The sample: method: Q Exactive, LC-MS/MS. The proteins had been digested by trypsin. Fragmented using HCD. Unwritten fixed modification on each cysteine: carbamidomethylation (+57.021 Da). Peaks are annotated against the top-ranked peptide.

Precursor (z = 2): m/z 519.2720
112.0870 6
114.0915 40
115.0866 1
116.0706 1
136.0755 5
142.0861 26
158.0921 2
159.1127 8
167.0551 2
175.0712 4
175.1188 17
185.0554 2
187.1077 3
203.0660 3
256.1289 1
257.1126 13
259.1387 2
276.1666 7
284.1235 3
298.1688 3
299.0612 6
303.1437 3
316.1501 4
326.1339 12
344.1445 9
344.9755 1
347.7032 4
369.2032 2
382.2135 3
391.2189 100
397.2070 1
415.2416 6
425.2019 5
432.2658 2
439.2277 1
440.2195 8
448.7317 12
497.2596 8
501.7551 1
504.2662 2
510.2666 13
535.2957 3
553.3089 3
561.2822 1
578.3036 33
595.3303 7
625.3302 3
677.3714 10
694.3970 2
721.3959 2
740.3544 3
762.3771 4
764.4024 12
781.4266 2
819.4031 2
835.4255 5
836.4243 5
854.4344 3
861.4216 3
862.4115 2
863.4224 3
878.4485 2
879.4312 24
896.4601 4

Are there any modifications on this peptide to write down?
Yes. To be listed: acetylation on the N-terminus.

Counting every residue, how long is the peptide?
8 residues long.

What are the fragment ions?
y(1) +R = 175.1188 | y(2) +T = 276.1666 | y(3) +R = 432.2658 | y(4) +Y = 595.3303 | y(4)^2 = 298.1688 | y(5) +V = 694.3970 | y(5)^2 = 347.7032 | y(6) +S = 781.4266 | y(6)^2 = 391.2189 | y(7) +D = 896.4601 | y(7)^2 = 448.7317 | b(1) +[Acetyl]-V = 142.0861 | b(2) +D = 257.1126 | b(3) +S = 344.1445 | b(6) +VYR = 762.3771 | b(7) +T = 863.4224 | y(1)-NH3 = 158.0921 | y(2)-NH3 = 259.1387 | y(3)-NH3 = 415.2416 | y(4)-NH3 = 578.3036 | y(5)-NH3 = 677.3714 | y(6)-NH3 = 764.4024 | y(6)-H2O^2 = 382.2135 | y(7)-H2O = 878.4485 | y(7)-NH3 = 879.4312 | y(7)-NH3^2 = 440.2195 | b(3)-H2O = 326.1339 | b(4)-H2O = 425.2019 | a(1) = 114.0915 | a(3) = 316.1501 | a(7) = 835.4255 | p-H2O^2 = 510.2666 | internal SV-CO = 159.1127 | internal DS-CO = 175.0712 | internal DS-H2O = 185.0554 | internal SV = 187.1077 | internal DS = 203.0660 | immonium R-NH3 = 112.0870 | immonium Y = 136.0755 | a(7) iso1 = 836.4243

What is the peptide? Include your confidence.
* [Acetyl]-VDSVYRTR, 99%

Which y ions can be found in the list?
y1, y2, y3, y4, y5, y6 and y7.

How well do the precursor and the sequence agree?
-0.7 ppm, based on a calculated m/z of 519.2724.

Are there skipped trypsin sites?
Missed cleavages: 1; C-terminal to R6.